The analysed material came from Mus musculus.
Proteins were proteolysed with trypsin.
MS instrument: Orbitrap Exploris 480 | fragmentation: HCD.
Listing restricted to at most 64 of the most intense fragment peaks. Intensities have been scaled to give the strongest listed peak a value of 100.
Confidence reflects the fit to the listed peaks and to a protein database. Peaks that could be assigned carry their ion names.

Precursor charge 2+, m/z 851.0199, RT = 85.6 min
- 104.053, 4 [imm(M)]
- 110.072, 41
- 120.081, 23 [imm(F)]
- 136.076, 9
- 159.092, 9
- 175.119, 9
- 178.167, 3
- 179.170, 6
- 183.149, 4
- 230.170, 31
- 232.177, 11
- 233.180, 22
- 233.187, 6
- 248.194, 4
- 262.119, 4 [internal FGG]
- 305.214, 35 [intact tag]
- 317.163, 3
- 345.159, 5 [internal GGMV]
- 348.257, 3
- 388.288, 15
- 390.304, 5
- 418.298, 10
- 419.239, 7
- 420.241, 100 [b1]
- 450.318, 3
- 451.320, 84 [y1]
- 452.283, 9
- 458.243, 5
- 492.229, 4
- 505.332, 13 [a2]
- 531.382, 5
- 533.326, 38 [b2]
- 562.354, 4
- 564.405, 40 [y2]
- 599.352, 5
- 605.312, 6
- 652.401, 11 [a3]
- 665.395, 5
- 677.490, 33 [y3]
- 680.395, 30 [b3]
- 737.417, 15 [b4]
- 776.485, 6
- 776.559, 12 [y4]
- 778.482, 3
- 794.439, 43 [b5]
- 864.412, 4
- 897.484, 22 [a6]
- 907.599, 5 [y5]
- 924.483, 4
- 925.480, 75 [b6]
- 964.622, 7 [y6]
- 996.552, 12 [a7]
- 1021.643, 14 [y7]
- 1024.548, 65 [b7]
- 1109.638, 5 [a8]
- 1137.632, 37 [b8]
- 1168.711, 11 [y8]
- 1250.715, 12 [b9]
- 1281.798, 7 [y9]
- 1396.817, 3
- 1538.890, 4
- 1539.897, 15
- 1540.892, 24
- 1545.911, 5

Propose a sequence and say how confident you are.
[+304.2071]-DIFGGMVLLK[+304.2071]
Probability correct: 99%
Not ruled out: -

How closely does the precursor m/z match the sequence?
The computed m/z is 851.0169; the error is therefore +3.6 ppm.

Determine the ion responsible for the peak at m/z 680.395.
m/z 680.395 = b3; the first 3 residues (DIF), charge 1+.